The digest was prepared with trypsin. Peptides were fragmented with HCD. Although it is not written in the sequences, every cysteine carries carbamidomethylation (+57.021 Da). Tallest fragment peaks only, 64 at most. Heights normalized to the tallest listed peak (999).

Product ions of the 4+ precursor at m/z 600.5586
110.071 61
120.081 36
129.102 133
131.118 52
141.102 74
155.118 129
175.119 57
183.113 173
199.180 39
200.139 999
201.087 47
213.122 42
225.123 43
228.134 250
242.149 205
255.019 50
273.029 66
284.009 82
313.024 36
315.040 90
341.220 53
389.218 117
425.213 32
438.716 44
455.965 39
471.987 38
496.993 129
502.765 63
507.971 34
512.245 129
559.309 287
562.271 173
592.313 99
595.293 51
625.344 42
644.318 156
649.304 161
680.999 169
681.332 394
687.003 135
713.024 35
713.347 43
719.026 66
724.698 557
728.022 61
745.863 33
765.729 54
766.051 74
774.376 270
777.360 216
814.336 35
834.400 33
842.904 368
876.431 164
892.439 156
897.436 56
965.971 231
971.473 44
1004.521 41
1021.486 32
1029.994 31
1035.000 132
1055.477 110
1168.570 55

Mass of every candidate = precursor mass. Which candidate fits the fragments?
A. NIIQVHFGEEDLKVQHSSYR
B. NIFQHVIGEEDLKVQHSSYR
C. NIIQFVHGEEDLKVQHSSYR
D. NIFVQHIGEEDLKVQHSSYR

Choice C, NIIQFVHGEEDLKVQHSSYR.

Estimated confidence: 99%
Assigned peaks: 200.139: a2; 724.698: y18+++; 842.904: y14++; 559.309: y9++; 774.376: y13++; 228.134: b2; 965.971: y16++; 777.360: y6; 242.149: int IQ; 562.271: y14+++; 876.431: y7; 649.304: y5; 892.439: y15++; 644.318: y16+++; 687.003: y17+++; 512.245: y4; 389.218: int IQF; 502.765: y8++; 110.071: Imm-H; 175.119: y1; 341.220: b3; 595.293: y15+++; 438.716: y7++; 1004.521: y8; 120.081: Imm-F; 745.863: y12++; 1021.486: y17-NH3++; 425.213: y3; 1029.994: y17++